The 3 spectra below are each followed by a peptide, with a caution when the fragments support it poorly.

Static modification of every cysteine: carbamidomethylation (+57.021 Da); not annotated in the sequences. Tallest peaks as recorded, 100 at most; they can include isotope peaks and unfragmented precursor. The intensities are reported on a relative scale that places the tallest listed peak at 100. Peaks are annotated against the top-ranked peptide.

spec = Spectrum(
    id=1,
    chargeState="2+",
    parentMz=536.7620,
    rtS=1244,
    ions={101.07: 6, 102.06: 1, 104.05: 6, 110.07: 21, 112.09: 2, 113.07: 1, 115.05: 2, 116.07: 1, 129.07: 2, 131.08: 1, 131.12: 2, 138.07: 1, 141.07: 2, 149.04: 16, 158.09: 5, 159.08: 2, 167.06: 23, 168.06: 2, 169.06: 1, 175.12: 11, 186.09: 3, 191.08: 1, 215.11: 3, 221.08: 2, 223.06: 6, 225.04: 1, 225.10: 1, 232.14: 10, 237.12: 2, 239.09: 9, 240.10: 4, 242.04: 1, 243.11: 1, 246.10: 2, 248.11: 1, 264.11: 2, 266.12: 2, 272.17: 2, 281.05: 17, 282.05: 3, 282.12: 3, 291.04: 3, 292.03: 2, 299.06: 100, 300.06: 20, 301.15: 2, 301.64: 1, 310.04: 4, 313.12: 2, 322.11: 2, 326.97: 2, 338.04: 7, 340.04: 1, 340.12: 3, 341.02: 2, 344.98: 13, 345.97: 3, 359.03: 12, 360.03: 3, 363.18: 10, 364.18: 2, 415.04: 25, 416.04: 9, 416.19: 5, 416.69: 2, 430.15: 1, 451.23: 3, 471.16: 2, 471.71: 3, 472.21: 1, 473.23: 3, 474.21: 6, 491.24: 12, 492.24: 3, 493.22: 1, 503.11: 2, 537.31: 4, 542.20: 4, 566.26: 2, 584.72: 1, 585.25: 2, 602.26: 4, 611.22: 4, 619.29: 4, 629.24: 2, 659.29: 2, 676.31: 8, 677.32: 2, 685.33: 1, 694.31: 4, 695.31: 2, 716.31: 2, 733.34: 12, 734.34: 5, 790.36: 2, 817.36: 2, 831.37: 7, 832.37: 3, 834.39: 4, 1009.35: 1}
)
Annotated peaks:
| m/z | ion |
|---|---|
| 175.12 | y1 |
| 451.23 | y3 |
| 566.26 | y4 |
| 694.31 | y5 |
| 831.37 | y6 |
| 416.19 | y6++ |
| 158.09 | y1-NH3 |
| 471.71 | y7-NH3++ |
| 101.07 | imm Q |
| 102.06 | imm E |
| 110.07 | imm H |
| 112.09 | imm R-NH3 |
| 416.69 | y6++ M+1 |
| 472.21 | y7-NH3++ M+1 |
| 695.31 | y5 M+1 |
| 832.37 | y6 M+1 |
Candidates, best first:
* IQHQDFER	0.65
* other	0.35

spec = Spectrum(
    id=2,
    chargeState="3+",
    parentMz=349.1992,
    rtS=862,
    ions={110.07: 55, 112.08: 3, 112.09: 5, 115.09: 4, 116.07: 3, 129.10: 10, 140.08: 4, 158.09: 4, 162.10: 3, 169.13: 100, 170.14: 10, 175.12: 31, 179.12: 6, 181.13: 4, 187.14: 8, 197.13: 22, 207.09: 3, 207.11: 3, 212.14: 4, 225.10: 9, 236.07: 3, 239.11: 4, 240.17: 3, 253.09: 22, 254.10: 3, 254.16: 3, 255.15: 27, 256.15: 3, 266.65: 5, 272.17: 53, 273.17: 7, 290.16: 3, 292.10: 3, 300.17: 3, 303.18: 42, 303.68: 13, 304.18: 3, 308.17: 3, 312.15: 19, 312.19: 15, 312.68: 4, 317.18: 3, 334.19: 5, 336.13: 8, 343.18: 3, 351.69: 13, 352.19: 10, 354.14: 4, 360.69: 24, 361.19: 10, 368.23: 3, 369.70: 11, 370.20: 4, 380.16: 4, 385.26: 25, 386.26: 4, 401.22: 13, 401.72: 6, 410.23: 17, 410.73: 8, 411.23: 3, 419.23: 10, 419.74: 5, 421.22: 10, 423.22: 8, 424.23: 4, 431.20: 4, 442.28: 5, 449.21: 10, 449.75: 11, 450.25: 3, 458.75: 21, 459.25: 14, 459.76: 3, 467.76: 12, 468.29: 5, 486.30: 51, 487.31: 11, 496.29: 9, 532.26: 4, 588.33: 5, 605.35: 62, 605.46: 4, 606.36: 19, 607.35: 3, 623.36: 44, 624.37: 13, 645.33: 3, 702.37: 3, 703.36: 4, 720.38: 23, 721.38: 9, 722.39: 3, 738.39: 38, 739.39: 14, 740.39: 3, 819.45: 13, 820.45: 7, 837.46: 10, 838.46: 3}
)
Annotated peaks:
| m/z | ion |
|---|---|
| 175.12 | y1 |
| 272.17 | y2 |
| 385.26 | y3 |
| 486.30 | y4 |
| 300.17 | b2 |
| 158.09 | y1-NH3 |
| 254.16 | y2-H2O |
| 255.15 | y2-NH3 |
| 368.23 | y3-NH3 |
| 468.29 | y4-H2O |
| 308.17 | y5-H2O++ |
| 496.29 | b4-CH4SO |
| 312.19 | int. TLP |
| 112.09 | imm R-NH3 |
| 256.15 | y2-NH3 M+1 |
| 273.17 | y2 M+1 |
| 386.26 | y3 M+1 |
| 487.31 | y4 M+1 |
Candidates, best first:
* RE(me)IM(ox)TLPR	0.80
* R(me)EIM(ox)TLPR	0.10
Too few site-determining ions to place the modification firmly.

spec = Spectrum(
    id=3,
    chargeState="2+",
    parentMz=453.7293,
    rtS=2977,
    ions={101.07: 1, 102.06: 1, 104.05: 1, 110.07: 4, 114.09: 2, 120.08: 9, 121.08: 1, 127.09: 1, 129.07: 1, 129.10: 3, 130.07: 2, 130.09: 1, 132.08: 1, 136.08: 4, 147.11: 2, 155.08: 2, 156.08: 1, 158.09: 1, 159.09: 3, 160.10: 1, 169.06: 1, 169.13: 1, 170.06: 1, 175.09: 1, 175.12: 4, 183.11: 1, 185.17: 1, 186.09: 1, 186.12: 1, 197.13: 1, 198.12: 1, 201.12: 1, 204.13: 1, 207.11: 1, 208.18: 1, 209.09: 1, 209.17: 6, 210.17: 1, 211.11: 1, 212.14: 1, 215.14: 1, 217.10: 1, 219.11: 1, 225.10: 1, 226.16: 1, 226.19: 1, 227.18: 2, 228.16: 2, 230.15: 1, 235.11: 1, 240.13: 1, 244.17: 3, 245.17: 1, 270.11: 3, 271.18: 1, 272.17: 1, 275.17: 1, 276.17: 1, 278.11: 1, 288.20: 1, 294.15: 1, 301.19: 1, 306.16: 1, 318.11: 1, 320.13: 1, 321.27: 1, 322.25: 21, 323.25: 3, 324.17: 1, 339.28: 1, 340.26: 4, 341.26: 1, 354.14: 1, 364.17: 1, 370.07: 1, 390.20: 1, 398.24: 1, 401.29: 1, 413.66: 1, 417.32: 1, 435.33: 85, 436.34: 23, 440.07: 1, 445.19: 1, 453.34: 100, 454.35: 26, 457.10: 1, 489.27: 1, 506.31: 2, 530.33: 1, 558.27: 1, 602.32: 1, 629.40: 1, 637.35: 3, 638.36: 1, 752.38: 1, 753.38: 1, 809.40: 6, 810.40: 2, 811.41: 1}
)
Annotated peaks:
| m/z | ion |
|---|---|
| 175.12 | y1 |
| 288.20 | y2 |
| 506.31 | y4 |
| 637.35 | y5 |
| 752.38 | y6 |
| 809.40 | y7 |
| 155.08 | b2 |
| 270.11 | b3 |
| 158.09 | y1-NH3 |
| 271.18 | y2-NH3 |
| 127.09 | a2 |
| 104.05 | imm M |
| 120.08 | imm F |
| 121.08 | imm F M+1 |
| 638.36 | y5 M+1 |
| 753.38 | y6 M+1 |
| 810.40 | y7 M+1 |
| 811.41 | y7 M+2 |
Candidates, best first:
* PGDMAFIR	0.90
Molecular formula: C40H63N11O11S; Theoretical neutral mass: 905.4429 Da; Cleavages seen: 6 of 7; Residues the ladder does not order: A5-F6

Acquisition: The protease used was trypsin. MS/MS on Q Exactive HF, fragmentation by HCD.